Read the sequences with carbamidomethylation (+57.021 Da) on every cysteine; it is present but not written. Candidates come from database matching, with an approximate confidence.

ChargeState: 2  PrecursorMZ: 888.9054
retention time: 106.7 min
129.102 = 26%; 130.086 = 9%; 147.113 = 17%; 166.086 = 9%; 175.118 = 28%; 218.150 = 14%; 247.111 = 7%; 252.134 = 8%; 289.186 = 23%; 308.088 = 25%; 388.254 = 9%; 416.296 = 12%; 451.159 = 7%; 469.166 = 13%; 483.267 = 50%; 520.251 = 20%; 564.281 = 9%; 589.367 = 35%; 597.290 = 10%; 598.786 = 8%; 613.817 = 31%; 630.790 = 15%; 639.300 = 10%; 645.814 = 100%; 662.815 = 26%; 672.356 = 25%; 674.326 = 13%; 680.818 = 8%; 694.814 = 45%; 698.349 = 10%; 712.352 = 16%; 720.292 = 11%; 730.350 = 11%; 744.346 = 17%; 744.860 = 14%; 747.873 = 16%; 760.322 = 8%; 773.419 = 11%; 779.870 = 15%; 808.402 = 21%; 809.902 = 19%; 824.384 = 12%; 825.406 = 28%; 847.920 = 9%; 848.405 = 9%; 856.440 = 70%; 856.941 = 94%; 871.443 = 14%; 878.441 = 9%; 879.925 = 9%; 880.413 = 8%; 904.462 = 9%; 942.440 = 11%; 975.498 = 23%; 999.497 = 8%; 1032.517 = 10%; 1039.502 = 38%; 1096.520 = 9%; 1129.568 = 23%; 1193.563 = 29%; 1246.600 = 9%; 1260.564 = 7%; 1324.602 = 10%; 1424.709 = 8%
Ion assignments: y1+ 175.118 | y5+ 483.267 | y10+ 942.440 | y11+ 1039.502 | y11++ 520.251 | y12+ 1096.520 | y13+ 1193.563 | y13++ 597.290 | y14++ 645.814 | y15++ 674.326 | y19++ 824.384 | y10-CH4SO+ 878.441 | y11-CH4SO+ 975.498 | y12-CH4SO+ 1032.517 | y13-CH4SO+ 1129.568 | y14-CH4SO++ 613.817 | b6-H2O+ 469.166 | b9-H2O+ 720.292 | internal-GPP 252.134
Top candidate: EEGGGGPPGPPGTGM(ox)PPGGR
How sure: 90%
Competing matches: none
Modified residues: oxidation on M15
Calculated mass: 1775.7897 Da
Error: +3.7 ppm
Matched intensity: 36%
Cleavages seen: 9 of 19
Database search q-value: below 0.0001
Source protein: Far upstream element-binding protein 2 (khsrp, A0A8M1ND02)
Position in protein: 368-387
Protein's organism: Danio rerio
Observed mass: 1775.796 Da
Residues the ladder does not order: E2-G5, P11-M15, P16-G19

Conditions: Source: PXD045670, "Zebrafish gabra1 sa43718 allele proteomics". The sample analysed here came from Danio rerio. Experimental condition: material: whole brain homogenate. The peptides result from digestion with trypsin. Acquired on Q Exactive.